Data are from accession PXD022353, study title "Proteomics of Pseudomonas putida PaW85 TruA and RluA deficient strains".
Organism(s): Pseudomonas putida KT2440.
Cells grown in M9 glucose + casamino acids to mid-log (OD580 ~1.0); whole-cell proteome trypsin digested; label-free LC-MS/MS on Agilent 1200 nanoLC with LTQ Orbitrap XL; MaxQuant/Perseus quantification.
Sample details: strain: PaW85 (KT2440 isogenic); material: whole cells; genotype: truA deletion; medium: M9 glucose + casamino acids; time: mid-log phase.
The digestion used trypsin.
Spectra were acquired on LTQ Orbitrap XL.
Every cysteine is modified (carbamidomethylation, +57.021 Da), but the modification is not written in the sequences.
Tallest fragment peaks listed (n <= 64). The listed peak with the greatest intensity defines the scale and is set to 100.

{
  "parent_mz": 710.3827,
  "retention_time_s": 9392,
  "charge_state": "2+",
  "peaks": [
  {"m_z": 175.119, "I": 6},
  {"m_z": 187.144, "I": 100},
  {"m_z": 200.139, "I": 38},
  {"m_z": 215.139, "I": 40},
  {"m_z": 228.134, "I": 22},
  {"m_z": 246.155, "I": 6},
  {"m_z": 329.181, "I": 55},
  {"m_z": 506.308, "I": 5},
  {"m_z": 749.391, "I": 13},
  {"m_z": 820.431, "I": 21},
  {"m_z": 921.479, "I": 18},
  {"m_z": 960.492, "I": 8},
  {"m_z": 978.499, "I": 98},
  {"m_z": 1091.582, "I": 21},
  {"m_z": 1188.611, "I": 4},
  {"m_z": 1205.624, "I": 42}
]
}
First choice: TINLGTANEFIAR
Reliability: tentative
Other candidates: TLNLGTANEFIAR, tentative
Mass alone cannot separate the I and L versions.
Observed mass: 1418.751 Da
Fragment ions (best match): 175.12: y1, 187.14: a2, 200.14: internal IN-CO, 215.14: b2, 228.13: internal IN, 246.16: y2, 329.18: b3, 506.31: y4, 749.39: y6, 820.43: y7, 921.48: y8, 960.49: y9-H2O, 978.50: y9, 1091.58: y10, 1188.61: y11-NH3, 1205.62: y11